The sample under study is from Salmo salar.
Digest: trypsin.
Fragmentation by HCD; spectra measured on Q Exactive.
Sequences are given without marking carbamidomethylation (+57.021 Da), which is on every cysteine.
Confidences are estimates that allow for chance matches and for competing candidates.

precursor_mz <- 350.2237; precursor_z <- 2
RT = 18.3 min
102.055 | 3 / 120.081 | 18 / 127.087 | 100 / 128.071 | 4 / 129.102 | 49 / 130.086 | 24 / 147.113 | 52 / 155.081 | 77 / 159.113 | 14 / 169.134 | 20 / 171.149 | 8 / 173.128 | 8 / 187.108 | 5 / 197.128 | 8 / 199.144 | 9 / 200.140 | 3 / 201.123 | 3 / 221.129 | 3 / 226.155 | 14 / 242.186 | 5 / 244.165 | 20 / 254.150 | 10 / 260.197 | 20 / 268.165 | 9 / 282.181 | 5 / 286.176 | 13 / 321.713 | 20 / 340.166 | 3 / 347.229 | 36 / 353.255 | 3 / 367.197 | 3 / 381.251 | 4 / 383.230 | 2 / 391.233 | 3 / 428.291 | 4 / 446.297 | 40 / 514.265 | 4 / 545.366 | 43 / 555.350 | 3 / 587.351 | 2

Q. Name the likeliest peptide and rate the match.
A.
#1 GPVVSLK 0.99

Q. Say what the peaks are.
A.
| m/z | ion |
|---|---|
| 127.087 | a2 |
| 155.081 | b2 |
| 147.113 | y1 |
| 129.102 | y1-H2O |
| 545.366 | y5 |
| 446.297 | y4 |
| 347.229 | y3 |
| 130.086 | y1-NH3 |
| 321.713 | y6++ |
| 260.197 | y2 |
| 169.134 | internal-PV-CO |
| 159.113 | internal-VS-CO |
| 226.155 | a3 |
| 286.176 | internal-VVS |
| 254.150 | b3 |
| 268.165 | internal-VVS-H2O |
| 199.144 | internal-VV |
| 197.128 | internal-PV |
| 173.128 | internal-SL-CO |
| 171.149 | internal-VV-CO |
| 187.108 | internal-VS |
| 242.186 | y2-H2O |
| 428.291 | y4-H2O |
| 201.123 | internal-SL |
| 383.230 | internal-PVVS |